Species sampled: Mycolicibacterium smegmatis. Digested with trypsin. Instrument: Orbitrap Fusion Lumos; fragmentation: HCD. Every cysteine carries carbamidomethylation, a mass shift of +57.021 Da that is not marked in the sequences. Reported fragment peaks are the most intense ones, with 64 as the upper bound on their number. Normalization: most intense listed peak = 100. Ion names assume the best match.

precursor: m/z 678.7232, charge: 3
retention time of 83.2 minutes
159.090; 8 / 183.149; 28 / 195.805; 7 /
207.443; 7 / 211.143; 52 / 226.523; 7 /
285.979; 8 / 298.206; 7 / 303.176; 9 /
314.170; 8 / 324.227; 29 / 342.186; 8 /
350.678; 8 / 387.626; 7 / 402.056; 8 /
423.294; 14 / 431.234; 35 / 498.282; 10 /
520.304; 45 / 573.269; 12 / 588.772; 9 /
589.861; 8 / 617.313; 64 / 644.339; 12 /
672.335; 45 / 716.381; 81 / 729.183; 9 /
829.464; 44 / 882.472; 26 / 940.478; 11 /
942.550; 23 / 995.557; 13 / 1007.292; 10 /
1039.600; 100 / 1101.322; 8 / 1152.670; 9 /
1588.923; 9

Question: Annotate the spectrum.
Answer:
1039.600 y9+
716.381 y6+
617.313 y5+
211.143 PI internal
672.335 b7+
520.304 y9++
829.464 y7+
431.234 y4+
324.227 PII internal
183.149 PI-CO internal
882.472 b9+
942.550 y8+
423.294 VPII internal
995.557 b10+
573.269 b6+
644.339 a7+
303.176 y2+
159.090 Imm-W
314.170 ALE internal

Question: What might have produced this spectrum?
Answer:
#1 MALEAGVPIIPLIVWGAQR: 99%

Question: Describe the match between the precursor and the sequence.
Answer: The theoretical value, m/z 678.7238, yields a relative error of -0.9 ppm.

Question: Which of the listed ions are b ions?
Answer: b6, b7, b9 and b10.